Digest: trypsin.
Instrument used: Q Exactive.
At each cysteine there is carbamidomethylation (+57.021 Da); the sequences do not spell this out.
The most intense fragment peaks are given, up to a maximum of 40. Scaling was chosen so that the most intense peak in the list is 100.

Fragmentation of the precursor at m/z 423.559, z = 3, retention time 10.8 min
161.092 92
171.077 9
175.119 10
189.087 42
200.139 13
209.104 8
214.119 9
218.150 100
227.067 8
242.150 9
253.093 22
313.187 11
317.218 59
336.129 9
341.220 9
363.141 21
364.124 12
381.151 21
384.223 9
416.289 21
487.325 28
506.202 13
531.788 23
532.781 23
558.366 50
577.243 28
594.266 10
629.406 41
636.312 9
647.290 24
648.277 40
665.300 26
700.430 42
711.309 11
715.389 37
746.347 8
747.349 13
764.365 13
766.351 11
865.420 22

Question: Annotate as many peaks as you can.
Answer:
218.150 → y2 +AK
317.218 → y3 +V
416.289 → y4 +V
487.325 → y5 +A
558.366 → y6 +A
629.406 → y7 +A
700.430 → y8 +A
189.087 → b2 +ST
711.309 → b7
200.139 → y2-H2O
531.788 → y11-H2O++
171.077 → b2-H2O
161.092 → a2
209.104 → int. HA
214.119 → int. AAA
242.150 → int. AAV
253.093 → int. DH
313.187 → int. AAAV
341.220 → int. AAVV
381.151 → int. QDH

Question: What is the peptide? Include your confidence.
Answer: STQDHAAAAVVAK
Confidence: 99%

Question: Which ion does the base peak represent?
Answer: Ion y2 is the peak at m/z 218.150: the last 2 residues (AK), charge 1+.